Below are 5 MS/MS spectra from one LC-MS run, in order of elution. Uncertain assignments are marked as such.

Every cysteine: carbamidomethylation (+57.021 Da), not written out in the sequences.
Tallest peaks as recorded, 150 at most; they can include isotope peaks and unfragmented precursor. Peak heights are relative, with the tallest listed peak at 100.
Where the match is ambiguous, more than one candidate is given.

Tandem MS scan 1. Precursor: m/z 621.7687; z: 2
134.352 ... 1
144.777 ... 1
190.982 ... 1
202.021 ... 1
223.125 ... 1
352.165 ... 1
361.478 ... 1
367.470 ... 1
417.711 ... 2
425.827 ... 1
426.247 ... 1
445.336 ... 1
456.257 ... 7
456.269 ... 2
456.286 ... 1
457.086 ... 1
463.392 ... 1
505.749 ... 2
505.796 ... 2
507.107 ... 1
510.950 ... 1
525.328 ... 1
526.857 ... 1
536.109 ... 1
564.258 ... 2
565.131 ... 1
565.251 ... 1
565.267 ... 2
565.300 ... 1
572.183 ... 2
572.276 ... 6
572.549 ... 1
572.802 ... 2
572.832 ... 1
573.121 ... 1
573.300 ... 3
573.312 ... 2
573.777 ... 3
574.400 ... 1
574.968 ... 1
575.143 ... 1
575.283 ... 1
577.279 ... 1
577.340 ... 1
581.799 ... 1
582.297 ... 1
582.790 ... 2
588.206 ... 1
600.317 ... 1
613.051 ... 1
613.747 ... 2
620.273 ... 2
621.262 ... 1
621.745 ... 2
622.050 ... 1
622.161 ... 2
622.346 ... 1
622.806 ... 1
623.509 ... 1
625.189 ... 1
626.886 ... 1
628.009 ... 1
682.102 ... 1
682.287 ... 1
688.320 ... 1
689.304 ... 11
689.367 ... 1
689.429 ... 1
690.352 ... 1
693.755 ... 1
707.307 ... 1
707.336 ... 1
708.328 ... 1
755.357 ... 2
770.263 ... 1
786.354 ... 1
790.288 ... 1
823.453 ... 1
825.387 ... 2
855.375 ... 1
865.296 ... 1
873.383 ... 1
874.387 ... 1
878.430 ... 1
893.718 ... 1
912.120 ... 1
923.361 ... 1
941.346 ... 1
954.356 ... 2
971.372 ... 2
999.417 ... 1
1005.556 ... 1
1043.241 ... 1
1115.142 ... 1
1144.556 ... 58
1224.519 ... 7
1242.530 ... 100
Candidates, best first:
1) YRNEGS[+79.9663]PSPR, 0.85
Explained intensity: 46%; Bond coverage: 3 of 9; Organism: Homo sapiens; Order not fixed by the main ion series: Y1-R2, N3-S6, P7-S8, P9-R10
Fragment annotation: {"456.257": "y4", "923.361": "y8", "971.372": "b8", "582.297": "y6-H3PO4", "825.387": "y8-H3PO4", "689.304": "b6-H3PO4", "770.263": "b6-NH3", "786.354": "b7-H3PO4", "873.383": "b8-H3PO4", "1242.530": "p"}

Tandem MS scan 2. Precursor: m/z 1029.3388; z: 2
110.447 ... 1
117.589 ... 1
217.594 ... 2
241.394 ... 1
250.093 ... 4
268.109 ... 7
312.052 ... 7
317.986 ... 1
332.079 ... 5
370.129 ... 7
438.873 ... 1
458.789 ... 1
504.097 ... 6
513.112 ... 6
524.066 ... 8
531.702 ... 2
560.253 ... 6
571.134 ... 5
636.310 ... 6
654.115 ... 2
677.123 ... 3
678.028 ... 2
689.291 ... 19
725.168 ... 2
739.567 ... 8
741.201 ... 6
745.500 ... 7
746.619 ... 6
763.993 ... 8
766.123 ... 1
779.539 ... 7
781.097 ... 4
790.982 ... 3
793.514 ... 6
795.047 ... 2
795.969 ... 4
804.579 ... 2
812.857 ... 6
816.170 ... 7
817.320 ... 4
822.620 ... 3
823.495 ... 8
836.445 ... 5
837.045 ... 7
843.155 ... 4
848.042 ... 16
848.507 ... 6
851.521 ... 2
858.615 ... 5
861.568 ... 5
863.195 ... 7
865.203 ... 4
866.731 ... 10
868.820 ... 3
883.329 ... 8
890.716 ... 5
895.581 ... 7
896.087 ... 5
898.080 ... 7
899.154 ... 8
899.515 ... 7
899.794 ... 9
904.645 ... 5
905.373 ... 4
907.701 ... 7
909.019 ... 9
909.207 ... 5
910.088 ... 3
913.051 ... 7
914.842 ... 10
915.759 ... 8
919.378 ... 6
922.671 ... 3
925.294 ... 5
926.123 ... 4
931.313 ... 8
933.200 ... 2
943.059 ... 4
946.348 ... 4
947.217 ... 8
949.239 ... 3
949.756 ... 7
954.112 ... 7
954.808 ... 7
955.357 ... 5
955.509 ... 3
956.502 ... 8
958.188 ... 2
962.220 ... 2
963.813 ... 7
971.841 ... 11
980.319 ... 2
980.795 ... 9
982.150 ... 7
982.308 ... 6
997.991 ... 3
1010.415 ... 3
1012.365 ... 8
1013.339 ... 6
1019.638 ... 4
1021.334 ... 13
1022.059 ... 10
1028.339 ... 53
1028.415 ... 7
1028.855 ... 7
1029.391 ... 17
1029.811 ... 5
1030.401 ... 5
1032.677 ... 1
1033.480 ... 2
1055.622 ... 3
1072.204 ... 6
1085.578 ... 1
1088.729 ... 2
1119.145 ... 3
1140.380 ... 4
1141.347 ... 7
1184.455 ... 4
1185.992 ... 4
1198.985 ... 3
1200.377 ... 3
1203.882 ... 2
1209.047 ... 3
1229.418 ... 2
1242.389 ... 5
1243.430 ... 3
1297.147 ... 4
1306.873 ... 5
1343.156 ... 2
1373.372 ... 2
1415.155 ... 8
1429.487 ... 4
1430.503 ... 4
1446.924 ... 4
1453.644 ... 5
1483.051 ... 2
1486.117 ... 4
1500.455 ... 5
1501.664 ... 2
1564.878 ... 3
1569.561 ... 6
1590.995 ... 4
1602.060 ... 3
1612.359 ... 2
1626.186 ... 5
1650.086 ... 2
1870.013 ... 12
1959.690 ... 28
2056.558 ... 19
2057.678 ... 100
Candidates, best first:
1) [-17.0265]-QNGSNDSDRY[+79.9663]S[+79.9663]DNEEGK, 0.25
2) [-17.0265]-QNGSNDS[+79.9663]DRYS[+79.9663]DNEEGK, 0.10
3) [-17.0265]-QNGSNDS[+79.9663]DRY[+79.9663]SDNEEGK, 0.10
These differ only in where the modification sits.
Fragment annotation (first sequence): {"370.129": "b4", "1200.377": "b10", "2057.678": "p"}

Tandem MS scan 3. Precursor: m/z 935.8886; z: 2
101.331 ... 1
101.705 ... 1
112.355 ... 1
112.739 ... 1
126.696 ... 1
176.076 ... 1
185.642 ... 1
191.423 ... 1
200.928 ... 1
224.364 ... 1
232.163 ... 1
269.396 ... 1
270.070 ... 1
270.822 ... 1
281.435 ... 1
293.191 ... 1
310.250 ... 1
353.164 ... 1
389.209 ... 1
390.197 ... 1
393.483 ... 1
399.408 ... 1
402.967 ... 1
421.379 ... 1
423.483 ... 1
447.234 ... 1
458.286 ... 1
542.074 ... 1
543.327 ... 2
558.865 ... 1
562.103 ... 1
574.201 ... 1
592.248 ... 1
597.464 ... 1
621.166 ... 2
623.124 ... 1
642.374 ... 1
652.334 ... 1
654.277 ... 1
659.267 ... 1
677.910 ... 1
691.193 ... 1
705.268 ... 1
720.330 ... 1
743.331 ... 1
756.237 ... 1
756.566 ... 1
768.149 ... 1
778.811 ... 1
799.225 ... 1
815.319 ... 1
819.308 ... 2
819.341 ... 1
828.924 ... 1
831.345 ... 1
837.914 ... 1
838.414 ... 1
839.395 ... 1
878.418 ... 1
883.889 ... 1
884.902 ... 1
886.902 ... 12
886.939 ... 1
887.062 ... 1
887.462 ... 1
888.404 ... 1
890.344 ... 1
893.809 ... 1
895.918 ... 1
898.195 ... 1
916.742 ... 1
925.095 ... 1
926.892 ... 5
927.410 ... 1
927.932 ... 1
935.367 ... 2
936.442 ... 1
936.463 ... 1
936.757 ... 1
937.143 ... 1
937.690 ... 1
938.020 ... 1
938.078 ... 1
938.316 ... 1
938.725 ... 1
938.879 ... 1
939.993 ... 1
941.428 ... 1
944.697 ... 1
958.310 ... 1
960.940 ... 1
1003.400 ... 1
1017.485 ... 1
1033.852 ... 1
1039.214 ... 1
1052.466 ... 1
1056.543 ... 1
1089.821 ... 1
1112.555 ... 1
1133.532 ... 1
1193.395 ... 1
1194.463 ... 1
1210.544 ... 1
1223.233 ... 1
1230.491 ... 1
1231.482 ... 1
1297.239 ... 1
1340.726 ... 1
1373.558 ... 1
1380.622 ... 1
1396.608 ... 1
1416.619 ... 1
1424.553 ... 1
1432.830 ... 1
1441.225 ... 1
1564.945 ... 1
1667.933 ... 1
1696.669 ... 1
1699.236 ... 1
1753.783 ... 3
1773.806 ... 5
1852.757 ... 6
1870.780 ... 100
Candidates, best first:
1) RY[+79.9663]SSSGTPSSAS[+79.9663]PALSR, 0.15
2) RYSS[+79.9663]SGTPSSAS[+79.9663]PALSR, 0.10
3) RYS[+79.9663]SSGTPSSAS[+79.9663]PALSR, 0.10
These differ only in where the modification sits.
Fragment annotation (first sequence): {"543.327": "y5", "1052.466": "y10", "1210.544": "y12", "574.201": "b4", "819.308": "b7", "1003.400": "b9", "1696.669": "b16", "1112.555": "y12-H3PO4", "1230.491": "b12-H3PO4", "886.902": "p-H3PO4²⁺", "926.892": "p-H2O²⁺", "1870.780": "p"}

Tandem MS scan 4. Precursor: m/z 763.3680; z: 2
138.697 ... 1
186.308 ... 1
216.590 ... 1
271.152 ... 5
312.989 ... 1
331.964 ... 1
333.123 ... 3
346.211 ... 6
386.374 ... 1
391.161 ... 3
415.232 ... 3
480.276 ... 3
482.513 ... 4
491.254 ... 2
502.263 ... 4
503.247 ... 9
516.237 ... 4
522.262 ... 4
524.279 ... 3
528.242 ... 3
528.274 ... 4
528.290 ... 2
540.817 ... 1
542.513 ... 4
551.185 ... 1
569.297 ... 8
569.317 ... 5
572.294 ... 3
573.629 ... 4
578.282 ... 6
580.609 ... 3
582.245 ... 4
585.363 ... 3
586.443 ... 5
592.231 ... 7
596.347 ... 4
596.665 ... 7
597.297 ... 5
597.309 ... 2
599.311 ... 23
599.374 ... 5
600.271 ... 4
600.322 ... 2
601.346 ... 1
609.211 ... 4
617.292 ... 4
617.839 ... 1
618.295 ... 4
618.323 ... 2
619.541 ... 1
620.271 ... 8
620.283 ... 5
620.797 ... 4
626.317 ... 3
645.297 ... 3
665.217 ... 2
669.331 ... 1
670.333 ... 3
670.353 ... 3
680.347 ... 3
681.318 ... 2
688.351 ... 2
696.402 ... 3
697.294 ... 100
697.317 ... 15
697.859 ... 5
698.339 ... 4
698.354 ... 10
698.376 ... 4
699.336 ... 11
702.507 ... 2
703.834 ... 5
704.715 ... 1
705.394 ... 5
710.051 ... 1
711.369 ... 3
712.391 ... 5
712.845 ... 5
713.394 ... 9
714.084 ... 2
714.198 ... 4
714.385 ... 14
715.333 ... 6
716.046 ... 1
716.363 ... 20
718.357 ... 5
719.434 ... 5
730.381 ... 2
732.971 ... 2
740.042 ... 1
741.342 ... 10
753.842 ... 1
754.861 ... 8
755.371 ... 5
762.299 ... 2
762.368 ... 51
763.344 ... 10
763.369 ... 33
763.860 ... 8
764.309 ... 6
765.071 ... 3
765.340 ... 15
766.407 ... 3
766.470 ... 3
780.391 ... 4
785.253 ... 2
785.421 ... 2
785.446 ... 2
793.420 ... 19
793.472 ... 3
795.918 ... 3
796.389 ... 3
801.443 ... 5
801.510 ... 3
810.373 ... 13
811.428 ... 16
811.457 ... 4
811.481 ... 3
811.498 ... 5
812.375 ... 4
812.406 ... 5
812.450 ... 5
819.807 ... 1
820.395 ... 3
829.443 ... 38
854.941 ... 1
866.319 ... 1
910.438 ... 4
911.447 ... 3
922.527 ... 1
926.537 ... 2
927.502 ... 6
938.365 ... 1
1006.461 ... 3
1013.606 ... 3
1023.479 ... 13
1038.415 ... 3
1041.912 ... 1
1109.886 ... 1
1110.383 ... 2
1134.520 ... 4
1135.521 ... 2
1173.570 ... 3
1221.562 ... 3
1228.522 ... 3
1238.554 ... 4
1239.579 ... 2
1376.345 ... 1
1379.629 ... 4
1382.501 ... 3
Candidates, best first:
1) TSVSQNVIPSS[+79.9663]AQK, 0.60
2) TSVSQNVIPS[+79.9663]SAQK, 0.40
These differ only in where the modification sits.
Organism: Homo sapiens
Fragment annotation (first sequence): {"346.211": "y3", "697.294": "y6", "810.373": "y7", "1023.479": "y9", "669.331": "y12²⁺", "712.845": "y13²⁺", "503.247": "b5", "617.292": "b6", "716.363": "b7", "829.443": "b8", "1379.629": "b13", "415.232": "y4-H3PO4", "502.263": "y5-H3PO4", "599.311": "y6-H3PO4", "712.391": "y7-H3PO4", "811.457": "y8-H3PO4", "1006.461": "y9-NH3", "1134.520": "y10-NH3", "1221.562": "y11-NH3", "703.834": "y13-H2O²⁺", "600.271": "b6-NH3", "698.339": "b7-H2O", "699.336": "b7-NH3", "811.428": "b8-H2O", "812.406": "b8-NH3", "801.443": "a8", "714.385": "p-H3PO4²⁺", "754.861": "p-NH3²⁺", "763.369": "p²⁺", "551.185": "int PSS[+79.9663]AQ", "1135.521": "y10-NH3 isotope"}

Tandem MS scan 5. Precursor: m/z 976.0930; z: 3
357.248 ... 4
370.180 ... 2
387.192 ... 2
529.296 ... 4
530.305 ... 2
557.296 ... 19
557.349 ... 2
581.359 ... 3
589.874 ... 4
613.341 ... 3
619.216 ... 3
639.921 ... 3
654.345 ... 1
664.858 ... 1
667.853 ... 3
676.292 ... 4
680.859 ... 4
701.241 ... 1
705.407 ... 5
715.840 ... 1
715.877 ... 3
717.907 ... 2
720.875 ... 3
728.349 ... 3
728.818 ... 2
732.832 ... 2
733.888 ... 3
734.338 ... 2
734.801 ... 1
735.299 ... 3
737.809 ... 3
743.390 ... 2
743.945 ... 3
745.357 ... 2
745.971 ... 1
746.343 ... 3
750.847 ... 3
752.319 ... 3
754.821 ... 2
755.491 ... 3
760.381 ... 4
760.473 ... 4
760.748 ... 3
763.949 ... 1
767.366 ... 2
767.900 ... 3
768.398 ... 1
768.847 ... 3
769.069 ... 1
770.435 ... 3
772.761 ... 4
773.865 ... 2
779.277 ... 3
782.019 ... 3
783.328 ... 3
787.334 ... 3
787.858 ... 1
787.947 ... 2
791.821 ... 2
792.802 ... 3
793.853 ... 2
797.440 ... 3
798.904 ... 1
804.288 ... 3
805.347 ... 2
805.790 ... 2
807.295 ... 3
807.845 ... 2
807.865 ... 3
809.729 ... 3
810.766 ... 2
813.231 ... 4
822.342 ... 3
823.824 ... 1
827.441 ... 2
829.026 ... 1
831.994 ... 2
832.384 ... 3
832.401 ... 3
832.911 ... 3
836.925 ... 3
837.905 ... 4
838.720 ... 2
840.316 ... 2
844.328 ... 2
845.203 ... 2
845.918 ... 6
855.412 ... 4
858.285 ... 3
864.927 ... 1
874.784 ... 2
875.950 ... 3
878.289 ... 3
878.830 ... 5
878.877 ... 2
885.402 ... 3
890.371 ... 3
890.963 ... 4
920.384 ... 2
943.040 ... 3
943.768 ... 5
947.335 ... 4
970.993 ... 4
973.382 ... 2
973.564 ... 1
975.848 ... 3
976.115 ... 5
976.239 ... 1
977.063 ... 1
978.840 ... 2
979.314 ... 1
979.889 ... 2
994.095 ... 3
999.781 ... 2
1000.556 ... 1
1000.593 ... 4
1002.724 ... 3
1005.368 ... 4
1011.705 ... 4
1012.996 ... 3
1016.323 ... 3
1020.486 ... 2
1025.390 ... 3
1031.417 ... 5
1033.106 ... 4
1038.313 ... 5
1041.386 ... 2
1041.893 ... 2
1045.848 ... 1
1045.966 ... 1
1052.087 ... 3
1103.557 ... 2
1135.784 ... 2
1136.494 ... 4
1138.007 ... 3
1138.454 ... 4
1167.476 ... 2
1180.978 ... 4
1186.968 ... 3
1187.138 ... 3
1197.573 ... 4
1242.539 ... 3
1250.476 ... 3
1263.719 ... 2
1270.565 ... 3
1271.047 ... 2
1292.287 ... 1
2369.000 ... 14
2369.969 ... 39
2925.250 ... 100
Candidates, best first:
1) TGDLGIPPNPEDRSPS[+79.9663]PEPIYNS[+79.9663]EGK, 0.20
2) TGDLGIPPNPEDRS[+79.9663]PSPEPIYNS[+79.9663]EGK, 0.15
3) TGDLGIPPNPEDRSPS[+79.9663]PEPIY[+79.9663]NSEGK, 0.15
4) TGDLGIPPNPEDRS[+79.9663]PSPEPIY[+79.9663]NSEGK, 0.05
These differ only in where the modification sits.
Fragment annotation (first sequence): {"890.371": "y7", "1031.417": "y17²⁺", "2369.969": "y20", "1270.565": "y22²⁺", "387.192": "b4", "557.296": "b6", "654.345": "b7", "1136.494": "y20-H3PO4²⁺"}

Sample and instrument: This sample is of Homo sapiens origin. Experimental condition: strain: HEK293T; material: cell lysate; extract: TiO2 phosphopeptide enrichment; genotype: GFP only (control). Protease: trypsin.